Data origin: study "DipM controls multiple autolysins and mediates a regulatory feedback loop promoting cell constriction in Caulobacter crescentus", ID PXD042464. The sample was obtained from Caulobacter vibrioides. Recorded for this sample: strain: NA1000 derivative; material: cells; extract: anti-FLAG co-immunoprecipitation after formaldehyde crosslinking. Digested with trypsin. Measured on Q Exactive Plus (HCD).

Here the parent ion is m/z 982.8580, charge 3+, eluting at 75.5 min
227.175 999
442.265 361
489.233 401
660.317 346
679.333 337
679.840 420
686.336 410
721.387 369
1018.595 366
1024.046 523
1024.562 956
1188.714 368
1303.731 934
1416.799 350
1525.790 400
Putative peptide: LIEAGTDEAPLYDAAIDGLLAIHAAPTPK (fairly high, 90%)
Elemental formula: C133H212N32O43
Precursor error: +4.6 ppm
Explained intensity: 62%
Backbone bonds with an ion: 8 of 28
Species: Caulobacter vibrioides
Measured neutral mass: 2945.552 Da
Fragment assignments:
| m/z | ion |
|---|---|
| 227.175 | b2 |
| 442.265 | y4 |
| 489.233 | internal PLYD |
| 721.387 | y7 |
| 1018.595 | y10 |
| 1024.046 | y20^2+ |
| 1188.714 | y12 |
| 1303.731 | y13 |
| 1416.799 | y14 |